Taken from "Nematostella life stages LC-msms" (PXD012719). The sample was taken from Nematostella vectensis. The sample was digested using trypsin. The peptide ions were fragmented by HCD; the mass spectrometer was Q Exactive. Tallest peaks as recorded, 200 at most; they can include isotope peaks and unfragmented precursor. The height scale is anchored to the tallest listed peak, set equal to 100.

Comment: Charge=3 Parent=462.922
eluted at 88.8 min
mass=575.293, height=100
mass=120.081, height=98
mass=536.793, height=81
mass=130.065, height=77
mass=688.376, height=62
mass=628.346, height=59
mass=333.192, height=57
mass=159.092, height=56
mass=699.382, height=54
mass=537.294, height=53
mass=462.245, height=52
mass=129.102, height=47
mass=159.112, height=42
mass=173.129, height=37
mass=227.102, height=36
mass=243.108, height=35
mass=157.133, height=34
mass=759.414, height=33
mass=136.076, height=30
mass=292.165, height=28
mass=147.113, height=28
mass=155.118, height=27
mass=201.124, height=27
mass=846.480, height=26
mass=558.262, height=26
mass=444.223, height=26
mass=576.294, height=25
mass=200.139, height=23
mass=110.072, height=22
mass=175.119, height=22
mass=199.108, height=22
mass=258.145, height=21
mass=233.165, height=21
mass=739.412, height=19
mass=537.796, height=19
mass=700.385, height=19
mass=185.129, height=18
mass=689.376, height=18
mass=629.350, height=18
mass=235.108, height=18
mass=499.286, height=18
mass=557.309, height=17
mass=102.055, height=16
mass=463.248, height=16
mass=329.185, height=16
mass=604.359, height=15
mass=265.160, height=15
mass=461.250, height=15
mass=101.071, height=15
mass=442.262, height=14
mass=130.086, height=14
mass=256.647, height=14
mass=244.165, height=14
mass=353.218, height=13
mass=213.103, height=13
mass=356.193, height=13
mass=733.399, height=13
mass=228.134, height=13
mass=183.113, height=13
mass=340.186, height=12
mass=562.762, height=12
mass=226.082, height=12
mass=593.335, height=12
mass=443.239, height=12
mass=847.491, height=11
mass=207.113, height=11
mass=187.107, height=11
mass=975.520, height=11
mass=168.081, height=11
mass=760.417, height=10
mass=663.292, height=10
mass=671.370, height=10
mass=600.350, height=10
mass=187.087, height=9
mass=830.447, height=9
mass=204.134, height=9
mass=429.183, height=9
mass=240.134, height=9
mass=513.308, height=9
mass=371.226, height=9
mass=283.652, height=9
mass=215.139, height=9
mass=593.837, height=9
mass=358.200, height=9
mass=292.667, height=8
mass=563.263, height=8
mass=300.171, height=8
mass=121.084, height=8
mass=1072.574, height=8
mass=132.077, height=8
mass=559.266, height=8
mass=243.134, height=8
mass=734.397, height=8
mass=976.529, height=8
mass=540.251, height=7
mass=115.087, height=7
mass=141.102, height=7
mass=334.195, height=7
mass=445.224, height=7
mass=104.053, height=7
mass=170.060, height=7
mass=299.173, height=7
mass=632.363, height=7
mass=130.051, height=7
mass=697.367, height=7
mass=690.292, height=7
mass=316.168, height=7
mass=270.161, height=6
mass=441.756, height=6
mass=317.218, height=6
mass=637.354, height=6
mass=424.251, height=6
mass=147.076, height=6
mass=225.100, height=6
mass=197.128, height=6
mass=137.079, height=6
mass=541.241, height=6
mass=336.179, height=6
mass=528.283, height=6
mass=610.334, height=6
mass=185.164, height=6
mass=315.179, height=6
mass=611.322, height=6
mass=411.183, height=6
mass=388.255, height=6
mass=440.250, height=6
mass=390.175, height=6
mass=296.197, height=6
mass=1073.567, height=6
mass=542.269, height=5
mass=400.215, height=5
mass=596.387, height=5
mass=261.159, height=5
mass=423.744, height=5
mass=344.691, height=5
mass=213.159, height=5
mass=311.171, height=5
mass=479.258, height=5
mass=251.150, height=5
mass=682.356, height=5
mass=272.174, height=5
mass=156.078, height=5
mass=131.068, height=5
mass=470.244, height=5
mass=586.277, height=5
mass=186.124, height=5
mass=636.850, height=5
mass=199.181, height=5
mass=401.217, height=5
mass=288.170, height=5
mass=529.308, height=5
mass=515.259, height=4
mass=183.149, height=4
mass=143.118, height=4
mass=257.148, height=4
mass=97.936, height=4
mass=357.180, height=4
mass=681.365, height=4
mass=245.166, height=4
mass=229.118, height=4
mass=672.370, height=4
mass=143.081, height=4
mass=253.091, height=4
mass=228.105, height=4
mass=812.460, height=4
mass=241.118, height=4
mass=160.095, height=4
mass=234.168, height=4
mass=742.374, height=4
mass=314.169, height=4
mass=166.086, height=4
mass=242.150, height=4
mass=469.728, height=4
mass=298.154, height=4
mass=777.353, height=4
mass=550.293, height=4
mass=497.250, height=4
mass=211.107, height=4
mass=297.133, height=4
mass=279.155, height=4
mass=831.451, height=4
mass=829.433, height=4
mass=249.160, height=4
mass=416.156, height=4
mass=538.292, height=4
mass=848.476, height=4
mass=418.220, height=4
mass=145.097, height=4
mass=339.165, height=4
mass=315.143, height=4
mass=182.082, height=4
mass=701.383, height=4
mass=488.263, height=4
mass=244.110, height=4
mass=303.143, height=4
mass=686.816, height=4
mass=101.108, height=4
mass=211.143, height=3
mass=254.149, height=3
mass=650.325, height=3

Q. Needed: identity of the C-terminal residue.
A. That is lysine (K).

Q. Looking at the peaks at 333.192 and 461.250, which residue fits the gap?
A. The two peaks differ by 128.058; this matches glutamine (Q), residue mass 128.059.

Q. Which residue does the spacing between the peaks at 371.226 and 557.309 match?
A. The residue mass of tryptophan (W) is 186.079, which matches the gap of 186.083.

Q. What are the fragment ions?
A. 101.071 (Q immonium), 101.108 (a1), 102.055 (E immonium), 129.102 (y1-H2O), 130.086 (y1-NH3), 147.113 (y1), 159.092 (W immonium), 160.095 (W immonium+i), 240.134 (b2-H2O), 241.118 (b2-NH3), 258.145 (b2), 279.155 (b4^2), 299.173 (internal-ALN), 315.179 (y2-H2O), 316.168 (y2-NH3), 333.192 (y2), 334.195 (y2+i), 336.179 (y5-NH3^2), 344.691 (y5^2), 353.218 (b3-H2O), 356.193 (internal-LNQ), 371.226 (b3), 443.239 (y3-H2O), 444.223 (y3-NH3), 445.224 (y3-NH3+i), 461.250 (y3), 542.269 (internal-LNQW), 557.309 (b4), 558.262 (y4-NH3), 559.266 (y4-NH3+i), 575.293 (y4), 576.294 (y4+i), 600.350 (a5), 610.334 (b5-H2O), 611.322 (b5-NH3), 628.346 (b5), 629.350 (b5+i), 681.365 (b6-H2O), 682.356 (b6-NH3), 688.376 (y5), 689.376 (y5+i), 699.382 (b6), 700.385 (b6+i), 701.383 (b6+2i), 759.414 (y6), 760.417 (y6+i), 812.460 (b7), 830.447 (y7), 831.451 (y7+i)

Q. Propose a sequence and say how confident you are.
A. KELWAALNQWK
Confidence: 99%

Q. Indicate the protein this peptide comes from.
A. EF-hand domain-containing protein (NEMVEDRAFT_v1g81972, A7RI54), residues 65 to 75.

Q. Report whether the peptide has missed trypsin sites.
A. The count is 1, after K1.

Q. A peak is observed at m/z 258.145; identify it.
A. Ion b2 is the peak at m/z 258.145: the first 2 residues (KE), charge 1+.